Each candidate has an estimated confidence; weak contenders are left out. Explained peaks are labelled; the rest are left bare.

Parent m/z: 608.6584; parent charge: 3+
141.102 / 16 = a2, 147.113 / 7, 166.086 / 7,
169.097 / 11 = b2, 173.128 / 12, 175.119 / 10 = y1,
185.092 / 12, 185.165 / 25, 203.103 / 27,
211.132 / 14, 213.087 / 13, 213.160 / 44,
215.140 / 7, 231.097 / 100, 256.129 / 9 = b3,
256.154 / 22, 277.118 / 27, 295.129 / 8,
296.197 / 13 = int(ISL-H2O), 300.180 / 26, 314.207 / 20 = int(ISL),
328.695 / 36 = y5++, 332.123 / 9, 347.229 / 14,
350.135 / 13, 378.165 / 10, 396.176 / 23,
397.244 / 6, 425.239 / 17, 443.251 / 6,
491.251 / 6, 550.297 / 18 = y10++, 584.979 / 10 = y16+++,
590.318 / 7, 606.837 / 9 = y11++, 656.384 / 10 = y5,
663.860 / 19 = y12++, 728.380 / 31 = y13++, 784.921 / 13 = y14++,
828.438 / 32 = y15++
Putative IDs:
1) APSIENISLGADVRPER - very high
Precursor mass error: -0.2 ppm
Explained intensity: 36%
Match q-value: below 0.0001
Order taken from the database: S8-D12, V13-E16

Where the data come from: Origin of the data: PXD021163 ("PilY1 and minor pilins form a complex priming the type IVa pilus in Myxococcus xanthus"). Organism(s): Myxococcus xanthus DK 1622. Sample details: strain: DK1622 derivative. Digestion protease: trypsin. The peptides were measured on Q Exactive.